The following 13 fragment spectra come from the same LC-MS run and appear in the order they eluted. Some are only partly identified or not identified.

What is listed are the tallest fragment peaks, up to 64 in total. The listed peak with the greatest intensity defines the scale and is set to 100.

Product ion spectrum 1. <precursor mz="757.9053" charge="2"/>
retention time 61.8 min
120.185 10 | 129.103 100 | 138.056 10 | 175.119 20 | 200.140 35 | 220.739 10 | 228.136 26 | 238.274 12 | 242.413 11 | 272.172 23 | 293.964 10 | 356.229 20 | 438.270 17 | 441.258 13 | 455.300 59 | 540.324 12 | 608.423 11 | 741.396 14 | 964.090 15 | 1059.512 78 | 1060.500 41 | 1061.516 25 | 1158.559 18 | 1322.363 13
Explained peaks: 129.103 [y1-H2O] | 1059.512 [y10] | 455.300 [b4] | 200.140 [a2] | 228.136 [b2] | 356.229 [b3] | 438.270 [b4-NH3]
Best hit: NLKVPSGQNAETQK as its M+1 isotope
Est. probability: 60%
Precursor neutral mass: 1513.796 Da (M+1 peak)

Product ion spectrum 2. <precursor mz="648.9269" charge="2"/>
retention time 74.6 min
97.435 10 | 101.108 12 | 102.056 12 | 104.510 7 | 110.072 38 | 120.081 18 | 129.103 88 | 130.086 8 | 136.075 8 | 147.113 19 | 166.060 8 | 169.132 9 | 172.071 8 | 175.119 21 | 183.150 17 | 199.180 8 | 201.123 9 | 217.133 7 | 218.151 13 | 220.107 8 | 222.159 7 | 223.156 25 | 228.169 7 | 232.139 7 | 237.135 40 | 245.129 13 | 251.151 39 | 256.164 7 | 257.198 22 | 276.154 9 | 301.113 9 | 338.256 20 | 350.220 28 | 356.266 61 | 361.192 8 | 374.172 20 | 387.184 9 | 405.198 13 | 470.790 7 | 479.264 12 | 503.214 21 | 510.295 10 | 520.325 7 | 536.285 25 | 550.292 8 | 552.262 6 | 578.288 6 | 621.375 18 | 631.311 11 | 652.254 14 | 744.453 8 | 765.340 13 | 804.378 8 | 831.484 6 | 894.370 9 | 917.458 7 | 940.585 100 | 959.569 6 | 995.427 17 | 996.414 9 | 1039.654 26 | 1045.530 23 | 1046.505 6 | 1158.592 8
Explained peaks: 940.585 [y9] | 129.103 [y1-H2O] | 356.266 [b3] | 1039.654 [y10] | 257.198 [b2] | 338.256 [b3-H2O] | 147.113 [y1] | 218.151 [y2] | 101.108 [a1] | 201.123 [y2-NH3] | 130.086 [y1-NH3] | 520.325 [y10(2+)]
Best hit: KKVPVSVNLLAK as its M+1 isotope
Est. probability: 80%
Precursor neutral mass: 1295.839 Da (M+1 peak)

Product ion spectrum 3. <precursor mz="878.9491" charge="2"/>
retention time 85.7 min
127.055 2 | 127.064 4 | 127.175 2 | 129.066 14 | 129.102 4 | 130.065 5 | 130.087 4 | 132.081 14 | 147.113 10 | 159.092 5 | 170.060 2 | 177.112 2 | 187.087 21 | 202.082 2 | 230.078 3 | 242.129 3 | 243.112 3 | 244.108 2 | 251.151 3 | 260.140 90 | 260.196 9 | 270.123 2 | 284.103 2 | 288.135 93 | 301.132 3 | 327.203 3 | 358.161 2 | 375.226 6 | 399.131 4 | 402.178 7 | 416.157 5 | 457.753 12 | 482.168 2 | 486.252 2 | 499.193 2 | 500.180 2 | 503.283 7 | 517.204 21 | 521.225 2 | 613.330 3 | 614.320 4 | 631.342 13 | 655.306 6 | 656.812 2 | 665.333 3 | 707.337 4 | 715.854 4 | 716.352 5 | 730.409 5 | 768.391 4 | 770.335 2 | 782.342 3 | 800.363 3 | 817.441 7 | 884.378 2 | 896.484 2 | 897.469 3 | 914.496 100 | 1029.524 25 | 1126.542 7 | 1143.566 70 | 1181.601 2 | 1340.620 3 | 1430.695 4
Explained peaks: 914.496 [y8] | 288.135 [int. TW] | 260.140 [int. TW-CO] | 1143.566 [y10] | 1029.524 [y9] | 517.204 [int. TWND] | 631.342 [y5] | 457.753 [y8(2+)] | 147.113 [y1] | 260.196 [y2] | 503.283 [y4] | 817.441 [y7] | 402.178 [int. TWN] | 655.306 [int. PSVQQD] | 375.226 [y3] | 159.092 [Imm-W] | 416.157 [int. WND] | 716.352 [y12(2+) isotope] | 730.409 [y6] | 1430.695 [y12] | 614.320 [y5-NH3] | 130.087 [y1-NH3] | 707.337 [y12-NH3(2+)] | 129.102 [y1-H2O] | 715.854 [y12(2+)] | 230.078 [int. ND] | 665.333 [y11(2+)] | 301.132 [int. WN] | 897.469 [y8-NH3] | 613.330 [y5-H2O] | 486.252 [y4-NH3] | 270.123 [int. TW-H2O] | 656.812 [y11-NH3(2+)] | 896.484 [y8-H2O] | 202.082 [int. ND-CO]
Best hit: IGRTWNDPSVQQDIK
Est. probability: 90%
Bond coverage: 12 of 14 | Precursor neutral mass: 1755.884 Da

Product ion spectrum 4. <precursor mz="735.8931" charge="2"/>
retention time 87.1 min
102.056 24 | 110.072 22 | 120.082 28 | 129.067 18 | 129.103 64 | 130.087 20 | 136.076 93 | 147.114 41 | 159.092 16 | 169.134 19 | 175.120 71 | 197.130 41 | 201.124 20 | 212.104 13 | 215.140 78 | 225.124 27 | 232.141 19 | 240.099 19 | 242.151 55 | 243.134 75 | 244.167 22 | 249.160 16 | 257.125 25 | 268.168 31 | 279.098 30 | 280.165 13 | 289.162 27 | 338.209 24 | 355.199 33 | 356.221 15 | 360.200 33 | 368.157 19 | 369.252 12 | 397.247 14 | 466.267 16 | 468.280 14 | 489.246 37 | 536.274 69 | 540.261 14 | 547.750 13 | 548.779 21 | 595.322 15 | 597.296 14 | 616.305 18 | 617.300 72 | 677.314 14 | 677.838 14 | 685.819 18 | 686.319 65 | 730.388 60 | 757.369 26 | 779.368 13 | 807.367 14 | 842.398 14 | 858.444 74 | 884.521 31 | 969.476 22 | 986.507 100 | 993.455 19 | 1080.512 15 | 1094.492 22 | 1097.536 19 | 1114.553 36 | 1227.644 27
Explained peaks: 986.507 [y8] | 215.140 [a2] | 243.134 [b2] | 858.444 [y7] | 617.300 [y5] | 175.120 [y1] | 730.388 [y6] | 242.151 [int. LQ] | 489.246 [y4] | 1114.553 [y9] | 360.200 [y3] | 1227.644 [y10] | 225.124 [b2-H2O] | 289.162 [y2] | 257.125 [int. QQ] | 338.209 [b3-H2O] | 102.056 [a1] | 969.476 [y8-NH3] | 548.779 [y9-H2O(2+)] | 1097.536 [y9-NH3] | 466.267 [b4-H2O] | 356.221 [b3]
Best hit: ELLQQQLQEANR as its M+1 isotope
Est. probability: 99%
Bond coverage: 10 of 11 | Precursor neutral mass: 1469.772 Da (M+1 peak)

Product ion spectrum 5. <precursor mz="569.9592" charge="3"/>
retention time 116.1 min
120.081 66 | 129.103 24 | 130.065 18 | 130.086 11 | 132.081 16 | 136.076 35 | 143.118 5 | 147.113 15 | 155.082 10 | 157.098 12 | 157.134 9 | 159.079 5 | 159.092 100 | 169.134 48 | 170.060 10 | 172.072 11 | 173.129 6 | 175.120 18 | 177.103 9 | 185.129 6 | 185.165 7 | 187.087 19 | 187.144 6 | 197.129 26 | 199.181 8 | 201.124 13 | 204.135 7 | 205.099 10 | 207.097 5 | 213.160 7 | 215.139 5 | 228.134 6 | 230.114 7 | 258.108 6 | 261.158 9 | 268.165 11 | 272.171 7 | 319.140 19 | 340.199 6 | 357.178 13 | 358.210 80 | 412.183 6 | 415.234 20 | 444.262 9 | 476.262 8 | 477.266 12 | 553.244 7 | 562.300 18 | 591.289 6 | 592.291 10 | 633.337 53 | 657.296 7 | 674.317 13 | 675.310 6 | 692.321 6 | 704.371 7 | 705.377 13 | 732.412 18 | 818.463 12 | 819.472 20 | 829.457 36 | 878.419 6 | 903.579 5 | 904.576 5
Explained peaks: 159.092 [Imm-W] | 358.210 [y4] | 120.081 [Imm-F] | 633.337 [y7] | 169.134 [int. PV-CO] | 829.457 [y9] | 136.076 [Imm-Y] | 197.129 [int. PV] | 129.103 [y1-H2O] | 415.234 [y9(2+)] | 732.412 [y8] | 562.300 [y6] | 147.113 [y1] | 674.317 [b6-H2O] | 357.178 [b3] | 268.165 [int. PVA] | 130.086 [y1-NH3] | 155.082 [int. PG] | 205.099 [int. GF] | 177.103 [int. GF-CO] | 261.158 [y3] | 230.114 [a2] | 204.135 [y2] | 258.108 [b2] | 878.419 [b7] | 228.134 [int. VAG] | 340.199 [y4-H2O] | 675.310 [b6-NH3] | 692.321 [b6]
Best hit: QEVYTAWPVAGFPGGK as its M+1 isotope
Est. probability: 99%
Bond coverage: 11 of 15 | Precursor neutral mass: 1706.856 Da (M+1 peak)

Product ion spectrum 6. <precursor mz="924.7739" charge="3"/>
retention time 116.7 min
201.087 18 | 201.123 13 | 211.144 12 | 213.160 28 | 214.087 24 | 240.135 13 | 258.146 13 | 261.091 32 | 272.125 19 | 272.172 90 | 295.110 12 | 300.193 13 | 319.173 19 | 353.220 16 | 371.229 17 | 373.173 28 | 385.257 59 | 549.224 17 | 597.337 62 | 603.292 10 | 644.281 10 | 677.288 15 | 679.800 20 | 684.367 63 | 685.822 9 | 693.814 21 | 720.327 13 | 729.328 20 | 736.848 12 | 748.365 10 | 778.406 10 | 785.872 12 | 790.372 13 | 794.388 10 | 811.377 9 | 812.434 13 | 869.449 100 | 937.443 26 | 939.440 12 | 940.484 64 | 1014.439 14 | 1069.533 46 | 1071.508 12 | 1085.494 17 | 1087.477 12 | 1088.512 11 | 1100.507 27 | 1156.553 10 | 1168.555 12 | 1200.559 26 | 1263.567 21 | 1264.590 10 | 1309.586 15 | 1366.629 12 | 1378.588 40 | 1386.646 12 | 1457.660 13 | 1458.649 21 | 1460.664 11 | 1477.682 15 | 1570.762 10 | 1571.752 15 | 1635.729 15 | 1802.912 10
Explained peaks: 869.449 [y8] | 272.172 [y2] | 940.484 [y9] | 684.367 [y6] | 597.337 [y5] | 385.257 [y3] | 1069.533 [y10] | 261.091 [int. ME] | 373.173 [int. ATAE] | 1200.559 [y11] | 693.814 [b13(2+)] | 729.328 [b14(2+)] | 272.125 [int. AEA] | 201.087 [int. AE] | 1085.494 [b10] | 1014.439 [b9] | 812.434 [y7] | 1457.660 [b14] | 201.123 [int. TV] | 720.327 [b14-H2O(2+)] | 1087.477 [b21(2+)] | 1386.646 [b13] | 211.144 [int. LP] | 785.872 [b15(2+)] | 1168.555 [y22-H2O(2+)] | 748.365 [y14-H2O(2+)] | 1570.762 [b15]
Best hit: VSDDTVM[+15.9949]HLATAEALMEAGQSPDLPR as its M+2 isotope
Est. probability: 99%
Bond coverage: 13 of 25 | Precursor neutral mass: 2771.300 Da (M+2 peak)

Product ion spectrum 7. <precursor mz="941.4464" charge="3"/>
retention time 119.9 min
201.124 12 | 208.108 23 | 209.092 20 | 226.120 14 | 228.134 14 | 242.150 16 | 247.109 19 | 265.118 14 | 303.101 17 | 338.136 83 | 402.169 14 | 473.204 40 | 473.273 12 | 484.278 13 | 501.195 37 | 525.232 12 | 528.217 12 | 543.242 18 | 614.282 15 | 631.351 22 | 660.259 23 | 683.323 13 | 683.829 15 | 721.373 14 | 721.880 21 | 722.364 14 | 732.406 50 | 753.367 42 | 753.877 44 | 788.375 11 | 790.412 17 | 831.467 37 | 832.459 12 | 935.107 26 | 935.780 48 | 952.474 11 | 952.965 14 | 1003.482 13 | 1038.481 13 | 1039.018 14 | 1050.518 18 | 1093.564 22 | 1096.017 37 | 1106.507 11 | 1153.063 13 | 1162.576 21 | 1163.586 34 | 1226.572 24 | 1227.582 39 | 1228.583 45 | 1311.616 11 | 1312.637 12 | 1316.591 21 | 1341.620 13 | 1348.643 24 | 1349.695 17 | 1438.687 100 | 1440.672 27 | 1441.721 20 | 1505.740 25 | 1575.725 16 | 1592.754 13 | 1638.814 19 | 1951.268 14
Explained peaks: 732.406 [y7] | 753.367 [y14(2+)] | 831.467 [y8] | 935.107 [parent-NH3(3+)] | 1505.740 [y14] | 1093.564 [y10] | 631.351 [y6] | 721.880 [y14-CH4SO(2+) isotope] | 543.242 [b6] | 721.373 [y14-CH4SO(2+)] | 525.232 [b6-H2O] | 1311.616 [y12]
Best hit: GDGAELIWDKDDPPAM[+15.9949]DFVTSAANLR as its M+2 isotope
Est. probability: 90%
Bond coverage: 7 of 25 | Precursor neutral mass: 2821.317 Da (M+2 peak)

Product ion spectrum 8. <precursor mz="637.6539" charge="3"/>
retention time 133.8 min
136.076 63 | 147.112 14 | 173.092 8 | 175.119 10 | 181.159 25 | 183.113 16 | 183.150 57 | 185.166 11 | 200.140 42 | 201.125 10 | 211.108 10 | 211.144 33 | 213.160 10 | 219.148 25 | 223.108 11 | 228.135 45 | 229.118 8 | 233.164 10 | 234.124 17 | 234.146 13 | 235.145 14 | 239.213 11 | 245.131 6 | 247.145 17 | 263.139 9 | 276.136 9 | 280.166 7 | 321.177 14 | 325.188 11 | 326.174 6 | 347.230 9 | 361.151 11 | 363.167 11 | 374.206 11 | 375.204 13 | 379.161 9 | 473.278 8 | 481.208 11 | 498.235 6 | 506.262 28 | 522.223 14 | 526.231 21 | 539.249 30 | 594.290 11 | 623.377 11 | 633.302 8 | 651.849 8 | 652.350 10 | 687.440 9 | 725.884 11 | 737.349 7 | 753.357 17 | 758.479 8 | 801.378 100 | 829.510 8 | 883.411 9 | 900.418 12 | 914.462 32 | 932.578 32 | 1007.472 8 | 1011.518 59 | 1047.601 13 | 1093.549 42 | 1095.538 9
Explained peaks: 801.378 [y6] | 136.076 [Imm-Y] | 1011.518 [y8] | 183.150 [int. PI-CO] | 228.135 [int. IN] | 200.140 [int. IN-CO] | 1093.549 [b9-NH3] | 211.144 [int. PI] | 914.462 [y7] | 539.249 [y4] | 506.262 [y8(2+)] | 526.231 [b4] | 753.357 [b6] | 235.145 [int. YV-CO] | 522.223 [y4-NH3] | 321.177 [y3] | 147.112 [y1] | 234.146 [y2] | 375.204 [int. FIN] | 900.418 [b7] | 223.108 [a2] | 363.167 [int. SQF] | 594.290 [int. IYVW[+31.9898]] | 374.206 [int. PIY] | 361.151 [b3-H2O] | 481.208 [int. YVW[+31.9898]] | 379.161 [b3] | 276.136 [int. QF] | 263.139 [int. YV] | 883.411 [b7-NH3] | 473.278 [int. PIYV] | 245.131 [int. FP] | 498.235 [a4]
Best hit: YSQFINFPIYVW[+31.9898]SSK
Est. probability: 90%
Bond coverage: 10 of 14 | Precursor neutral mass: 1909.940 Da

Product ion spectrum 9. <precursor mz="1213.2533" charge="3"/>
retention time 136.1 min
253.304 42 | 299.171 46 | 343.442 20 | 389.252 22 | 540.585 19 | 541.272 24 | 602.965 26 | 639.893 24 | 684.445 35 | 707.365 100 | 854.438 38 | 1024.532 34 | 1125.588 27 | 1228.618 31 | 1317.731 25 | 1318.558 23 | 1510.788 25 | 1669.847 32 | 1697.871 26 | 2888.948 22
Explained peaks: 707.365 [y6] | 299.171 [b3] | 854.438 [y7] | 1024.532 [y9] | 1125.588 [y10] | 1510.788 [y14]
Best hit: GQLIN[+0.9840]VMNKDDPDWWQGETNGLTGLFPSNYVK
Est. probability: 20%
Alternatives: GQLINVMNKDDPDWWQGETNGLTGLFPSNYVK as its M+1 isotope (15%); GQLINVMN[+0.9840]KDDPDWWQGETNGLTGLFPSNYVK (15%); GQLINVMNKDDPDWWQGETN[+0.9840]GLTGLFPSNYVK (5%)
A deamidated peptide is hard to tell from a heavier isotope of the unmodified one.
Precursor neutral mass: 3636.738 Da

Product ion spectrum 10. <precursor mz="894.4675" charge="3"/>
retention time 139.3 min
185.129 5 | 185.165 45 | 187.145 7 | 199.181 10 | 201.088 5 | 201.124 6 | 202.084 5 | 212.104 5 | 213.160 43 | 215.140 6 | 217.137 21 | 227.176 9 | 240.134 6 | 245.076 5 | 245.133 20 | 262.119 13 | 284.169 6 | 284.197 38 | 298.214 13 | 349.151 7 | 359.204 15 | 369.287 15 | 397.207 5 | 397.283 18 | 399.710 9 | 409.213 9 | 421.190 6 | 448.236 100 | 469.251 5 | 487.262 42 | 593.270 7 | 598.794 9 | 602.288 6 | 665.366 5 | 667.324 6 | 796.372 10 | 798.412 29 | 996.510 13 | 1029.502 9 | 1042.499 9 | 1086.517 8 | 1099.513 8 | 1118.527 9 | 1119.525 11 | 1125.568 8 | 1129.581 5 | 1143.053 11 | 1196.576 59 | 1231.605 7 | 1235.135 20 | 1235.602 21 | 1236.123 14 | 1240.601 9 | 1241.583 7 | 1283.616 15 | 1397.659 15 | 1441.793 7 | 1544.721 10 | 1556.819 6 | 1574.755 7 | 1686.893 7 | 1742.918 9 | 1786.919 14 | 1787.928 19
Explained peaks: 448.236 [y8(2+)] | 185.165 [a2] | 213.160 [b2] | 487.262 [y4] | 284.197 [b3] | 798.412 [y7] | 1235.135 [y21(2+)] | 1787.928 [b15 isotope] | 397.283 [b4] | 359.204 [y3] | 369.287 [a4] | 1786.919 [b15] | 298.214 [int. ALL] | 996.510 [y9] | 1143.053 [y19(2+)] | 199.181 [int. LL-CO] | 1240.601 [y11] | 227.176 [int. LL] | 399.710 [y7(2+)] | 1125.568 [y10] | 1086.517 [y18(2+)] | 1441.793 [b12] | 187.145 [int. TL-CO] | 215.140 [int. TL] | 602.288 [y5] | 1556.819 [b13] | 185.129 [int. AL] | 469.251 [y4-H2O] | 245.076 [int. DE]
Best hit: LVALLDTLDRW[+31.9898]IDETPPVDQPSR
Est. probability: 80%
Precursor neutral mass: 2680.381 Da

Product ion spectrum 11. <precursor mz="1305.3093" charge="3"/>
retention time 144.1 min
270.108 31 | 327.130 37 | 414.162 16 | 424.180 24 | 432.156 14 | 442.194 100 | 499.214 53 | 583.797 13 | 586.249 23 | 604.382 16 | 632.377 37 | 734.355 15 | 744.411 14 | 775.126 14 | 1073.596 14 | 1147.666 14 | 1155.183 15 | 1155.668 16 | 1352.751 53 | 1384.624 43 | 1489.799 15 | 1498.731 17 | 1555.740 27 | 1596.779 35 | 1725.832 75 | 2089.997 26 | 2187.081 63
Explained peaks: 442.194 [y5] | 1725.832 [b16] | 2187.081 [y23] | 499.214 [y6] | 1384.624 [b13] | 327.130 [y4-H2O] | 632.377 [int. PPPLNL] | 1596.779 [b15] | 270.108 [y3-H2O] | 1555.740 [y17] | 424.180 [y5-H2O] | 586.249 [y7] | 432.156 [b4]
Best hit: MNDAFGDTKFSAVLVEPPPLNLPSAGLSSQELSGPGDGP as its M+2 isotope
Est. probability: 50%
Alternatives: MNDAFGDTKFSAVLVEPPPLN[+0.9840]LPSAGLSSQELSGPGDGP as its M+1 isotope (10%)
A deamidated peptide is hard to tell from a heavier isotope of the unmodified one.
Precursor neutral mass: 3912.906 Da (M+2 peak)

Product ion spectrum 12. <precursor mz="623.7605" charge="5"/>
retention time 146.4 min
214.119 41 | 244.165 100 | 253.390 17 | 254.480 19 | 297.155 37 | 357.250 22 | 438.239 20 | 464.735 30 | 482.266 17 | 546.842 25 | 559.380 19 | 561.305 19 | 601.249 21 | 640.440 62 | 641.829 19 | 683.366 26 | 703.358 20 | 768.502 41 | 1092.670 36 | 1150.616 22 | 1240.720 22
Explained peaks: 244.165 [y2] | 640.440 [y6] | 768.502 [y7] | 214.119 [int. GGV] | 1092.670 [y10] | 683.366 [b13-H2O(2+)] | 546.842 [y10(2+)] | 357.250 [y3] | 601.249 [b5] | 641.829 [b12(2+)]
Best hit: NDEELNKLLGGVTIAQGGVLPNIQAVLLPK as its M+1 isotope
Est. probability: 60%
Precursor neutral mass: 3113.766 Da (M+1 peak)

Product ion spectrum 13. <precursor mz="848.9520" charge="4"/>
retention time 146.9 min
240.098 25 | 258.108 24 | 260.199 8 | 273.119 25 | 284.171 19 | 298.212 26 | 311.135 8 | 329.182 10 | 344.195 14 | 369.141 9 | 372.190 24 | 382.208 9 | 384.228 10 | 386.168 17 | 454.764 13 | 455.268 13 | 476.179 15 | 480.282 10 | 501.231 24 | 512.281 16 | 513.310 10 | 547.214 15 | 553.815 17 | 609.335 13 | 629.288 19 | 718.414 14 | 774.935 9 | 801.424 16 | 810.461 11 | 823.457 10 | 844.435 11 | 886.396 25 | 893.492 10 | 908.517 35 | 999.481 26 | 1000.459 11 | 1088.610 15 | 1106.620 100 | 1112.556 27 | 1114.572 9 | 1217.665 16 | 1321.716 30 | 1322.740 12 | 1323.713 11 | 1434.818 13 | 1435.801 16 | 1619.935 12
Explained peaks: 1106.620 [y10] | 908.517 [y8] | 1321.716 [y12] | 1112.556 [b10] | 298.212 [int. LAI] | 999.481 [b9] | 273.119 [b3] | 240.098 [int. EQ-H2O] | 886.396 [b8] | 372.190 [b4] | 501.231 [b5] | 258.108 [int. EQ] | 284.171 [y2] | 629.288 [b6] | 553.815 [y10(2+)] | 386.168 [int. EQQ] | 512.281 [y4] | 1217.665 [y11-NH3] | 476.179 [int. SMEQ] | 1088.610 [y10-H2O] | 344.195 [a4] | 1434.818 [y13] | 455.268 [y8(2+) isotope] | 609.335 [y11-NH3(2+)] | 454.764 [y8(2+)] | 384.228 [int. QALA] | 329.182 [int. LSQ] | 893.492 [y17-NH3(2+)]
Best hit: GSQVEQQELISMEQALAILSQPTPSLVLDHK as its M+3 isotope
Est. probability: 85%
Bond coverage: 13 of 30 | Precursor neutral mass: 3391.779 Da (M+3 peak)

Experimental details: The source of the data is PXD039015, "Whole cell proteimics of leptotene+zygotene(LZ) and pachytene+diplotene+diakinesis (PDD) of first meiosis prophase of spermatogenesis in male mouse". Species: Mus musculus. The study asks how L-2-hydroxyglutarate made by the testis-specific lactate dehydrogenase C affects centromeres and heterochromatin during male meiosis. This dataset compares whole-cell proteomes of FACS-sorted leptotene/zygotene cells with pachytene/diplotene/diakinesis germ cells from reporter mouse testes, with five to six replicates per stage. Enzyme: trypsin. Note that the data were acquired on Q Exactive Plus with HCD fragmentation.